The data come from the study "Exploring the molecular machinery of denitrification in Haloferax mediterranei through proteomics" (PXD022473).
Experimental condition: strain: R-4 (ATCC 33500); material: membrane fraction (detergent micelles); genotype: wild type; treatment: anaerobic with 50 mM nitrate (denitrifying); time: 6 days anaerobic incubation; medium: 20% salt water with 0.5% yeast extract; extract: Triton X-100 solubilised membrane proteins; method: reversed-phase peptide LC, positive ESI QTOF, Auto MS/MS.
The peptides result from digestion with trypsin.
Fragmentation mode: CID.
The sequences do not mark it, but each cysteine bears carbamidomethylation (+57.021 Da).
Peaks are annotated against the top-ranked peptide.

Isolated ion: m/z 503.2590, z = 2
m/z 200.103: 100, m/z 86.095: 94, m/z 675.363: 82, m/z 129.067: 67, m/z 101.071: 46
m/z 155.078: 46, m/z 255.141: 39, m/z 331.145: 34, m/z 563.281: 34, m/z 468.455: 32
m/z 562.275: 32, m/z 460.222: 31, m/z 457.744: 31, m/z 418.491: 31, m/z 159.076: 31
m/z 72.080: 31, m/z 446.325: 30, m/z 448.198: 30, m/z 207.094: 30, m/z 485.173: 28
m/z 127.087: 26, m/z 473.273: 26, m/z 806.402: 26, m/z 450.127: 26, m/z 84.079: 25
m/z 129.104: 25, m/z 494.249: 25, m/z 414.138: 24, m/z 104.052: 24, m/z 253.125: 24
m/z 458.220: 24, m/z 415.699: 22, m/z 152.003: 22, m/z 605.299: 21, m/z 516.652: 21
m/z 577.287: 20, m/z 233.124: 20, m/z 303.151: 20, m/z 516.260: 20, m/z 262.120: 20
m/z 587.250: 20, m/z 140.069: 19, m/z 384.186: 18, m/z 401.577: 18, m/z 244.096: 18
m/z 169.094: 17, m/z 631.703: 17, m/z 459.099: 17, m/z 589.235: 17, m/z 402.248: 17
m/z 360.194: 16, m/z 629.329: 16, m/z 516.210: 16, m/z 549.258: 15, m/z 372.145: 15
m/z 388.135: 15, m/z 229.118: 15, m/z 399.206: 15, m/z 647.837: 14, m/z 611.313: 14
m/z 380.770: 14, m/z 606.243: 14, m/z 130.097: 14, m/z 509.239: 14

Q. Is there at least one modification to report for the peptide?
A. No reportable modification.

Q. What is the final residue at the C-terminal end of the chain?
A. R (arginine).

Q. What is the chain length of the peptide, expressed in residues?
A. Length: 9 residues.

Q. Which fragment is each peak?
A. 402.248 -> y3; 562.275 -> y4; 675.363 -> y5; 806.402 -> y6; 129.067 -> b2; 200.103 -> b3; 331.145 -> b4; 101.071 -> a2; 303.151 -> a4; 494.249 -> p-18(2+); 86.095 -> immonium L/I; 104.052 -> immonium M

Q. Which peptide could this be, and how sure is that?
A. AGAMLCNIR [highly likely]

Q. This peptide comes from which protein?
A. Gamma-glutamylputrescine synthetase (glnA2, I3R584), residues 93 to 101.

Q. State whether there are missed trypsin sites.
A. Missed sites: 0.

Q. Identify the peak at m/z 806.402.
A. The m/z 806.402 peak is y6, meaning the last 6 residues (MLCNIR), charge 1+.